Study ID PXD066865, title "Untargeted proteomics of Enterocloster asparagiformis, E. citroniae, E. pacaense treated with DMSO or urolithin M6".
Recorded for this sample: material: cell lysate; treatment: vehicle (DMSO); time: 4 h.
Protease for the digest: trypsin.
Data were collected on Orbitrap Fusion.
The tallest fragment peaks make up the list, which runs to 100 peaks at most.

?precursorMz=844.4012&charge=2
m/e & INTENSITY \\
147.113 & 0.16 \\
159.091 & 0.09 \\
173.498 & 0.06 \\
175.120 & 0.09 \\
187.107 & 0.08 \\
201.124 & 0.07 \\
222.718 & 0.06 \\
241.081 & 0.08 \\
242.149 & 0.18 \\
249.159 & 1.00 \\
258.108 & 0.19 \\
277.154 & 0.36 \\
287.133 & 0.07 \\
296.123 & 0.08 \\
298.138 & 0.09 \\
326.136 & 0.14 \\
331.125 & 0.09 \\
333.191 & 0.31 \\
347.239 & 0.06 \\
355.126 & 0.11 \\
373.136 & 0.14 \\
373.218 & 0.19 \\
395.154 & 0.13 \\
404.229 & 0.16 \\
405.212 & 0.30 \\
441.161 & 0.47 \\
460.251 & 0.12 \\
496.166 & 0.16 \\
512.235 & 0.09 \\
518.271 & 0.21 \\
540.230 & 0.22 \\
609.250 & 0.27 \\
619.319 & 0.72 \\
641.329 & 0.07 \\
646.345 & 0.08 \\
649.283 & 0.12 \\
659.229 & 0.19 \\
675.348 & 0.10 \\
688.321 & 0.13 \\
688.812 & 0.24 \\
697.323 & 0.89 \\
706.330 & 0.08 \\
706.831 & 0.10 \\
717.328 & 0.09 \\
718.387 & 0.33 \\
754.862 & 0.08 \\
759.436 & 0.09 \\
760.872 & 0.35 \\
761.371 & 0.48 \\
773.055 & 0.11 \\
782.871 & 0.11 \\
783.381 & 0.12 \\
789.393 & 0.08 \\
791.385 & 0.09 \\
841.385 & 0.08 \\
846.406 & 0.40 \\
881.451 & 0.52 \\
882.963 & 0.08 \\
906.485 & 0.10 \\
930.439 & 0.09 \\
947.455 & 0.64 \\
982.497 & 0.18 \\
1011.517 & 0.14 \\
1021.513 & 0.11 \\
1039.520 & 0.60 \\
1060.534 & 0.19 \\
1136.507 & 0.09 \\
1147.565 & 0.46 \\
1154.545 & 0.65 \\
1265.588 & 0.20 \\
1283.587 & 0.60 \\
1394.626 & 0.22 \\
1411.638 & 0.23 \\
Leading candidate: YLQEDGTYVTNAWK
Confidence in the match: 99%
Molecular formula: C77H110N18O25
Calculated monoisotopic mass: 1686.7890 Da
Mass error: -0.7 ppm
Matched intensity: 56%
Protein's organism: Enterocloster citroniae
Neutral mass: 1686.788 Da
Order not fixed by the main ion series: Y1-L2
Annotated peaks:
- 147.113: y1+
- 333.191: y2+
- 404.229: y3+
- 518.271: y4+
- 619.319: y5+
- 718.387: y6+
- 881.451: y7+
- 982.497: y8+
- 1039.520: y9+
- 1154.545: y10+
- 1283.587: y11+
- 1411.638: y12+
- 706.330: y12++
- 277.154: b2+
- 405.212: b3+
- 649.283: b5+
- 1021.513: y9-H2O+
- 1265.588: y11-H2O+
- 1394.626: y12-NH3+
- 697.323: y12-H2O++
- 249.159: a2+
- 201.124: internal VT
- 242.149: internal LQ
- 258.108: internal QE
- 287.133: internal TNA
- 355.126: internal QED-H2O
- 373.136: internal QED
- 159.091: immonium W
- 706.831: y12++ M+1